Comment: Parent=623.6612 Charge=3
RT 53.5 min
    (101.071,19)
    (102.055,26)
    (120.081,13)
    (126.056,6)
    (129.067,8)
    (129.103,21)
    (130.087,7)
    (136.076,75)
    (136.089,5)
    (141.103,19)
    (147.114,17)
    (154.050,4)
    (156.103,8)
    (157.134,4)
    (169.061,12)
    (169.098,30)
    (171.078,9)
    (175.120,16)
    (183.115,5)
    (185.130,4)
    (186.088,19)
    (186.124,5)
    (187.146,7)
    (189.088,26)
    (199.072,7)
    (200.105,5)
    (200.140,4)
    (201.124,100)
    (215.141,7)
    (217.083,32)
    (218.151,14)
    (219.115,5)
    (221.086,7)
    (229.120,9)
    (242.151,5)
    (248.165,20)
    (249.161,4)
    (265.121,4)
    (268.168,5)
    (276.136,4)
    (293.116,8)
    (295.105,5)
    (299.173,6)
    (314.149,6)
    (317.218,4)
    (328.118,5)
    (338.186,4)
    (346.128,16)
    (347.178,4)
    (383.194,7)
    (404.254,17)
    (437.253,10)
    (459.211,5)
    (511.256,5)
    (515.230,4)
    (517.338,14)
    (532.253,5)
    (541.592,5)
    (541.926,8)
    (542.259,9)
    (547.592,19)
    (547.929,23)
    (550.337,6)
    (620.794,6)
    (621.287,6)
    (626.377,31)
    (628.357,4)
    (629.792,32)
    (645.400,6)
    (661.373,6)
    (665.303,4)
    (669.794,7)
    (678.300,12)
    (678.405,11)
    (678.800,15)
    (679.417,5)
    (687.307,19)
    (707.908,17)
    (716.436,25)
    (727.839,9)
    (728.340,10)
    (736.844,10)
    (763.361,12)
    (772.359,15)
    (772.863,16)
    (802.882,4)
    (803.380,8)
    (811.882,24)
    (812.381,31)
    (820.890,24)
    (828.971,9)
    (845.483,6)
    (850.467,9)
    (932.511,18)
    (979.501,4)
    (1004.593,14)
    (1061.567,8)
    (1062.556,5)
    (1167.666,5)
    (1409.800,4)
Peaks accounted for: y1 at 147.114 | y2 at 218.151 | y3 at 317.218 | y4 at 404.254 | y5 at 517.338 | y6 at 645.400 | y7 at 716.436 | y8 at 845.483 | y9 at 932.511 | y10 at 1061.567 | b2 at 186.088 | b3 at 314.149 | b5 at 532.253 | y1-H2O at 129.103 | y1-NH3 at 130.087 | y2-H2O at 200.140 | y2-NH3 at 201.124 | b2-NH3 at 169.061 | b5-NH3 at 515.230 | internal ESE-H2O at 328.118 | internal ESE at 346.128 | imm. Q at 101.071 | imm. E at 102.055 | imm. F at 120.081 | imm. Y at 136.076
Best candidate: GQQFALYESEAQLSVAK
Match confidence: 0.90
Chemical formula: C83H129N21O28 | Theoretical neutral mass: 1867.9316 Da | Error: +16.1 ppm | Protein's organism: Saccharomyces cerevisiae | Stretches of unproven order: G1-Q2, F4-A5, L6-Y7

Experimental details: organism=Saccharomyces cerevisiae. Sample details: material: mitochondria; genotype: fmp40 deletion; method: Orbitrap Exploris 480, DDA positive mode. enzyme=trypsin. Frag. method: HCD.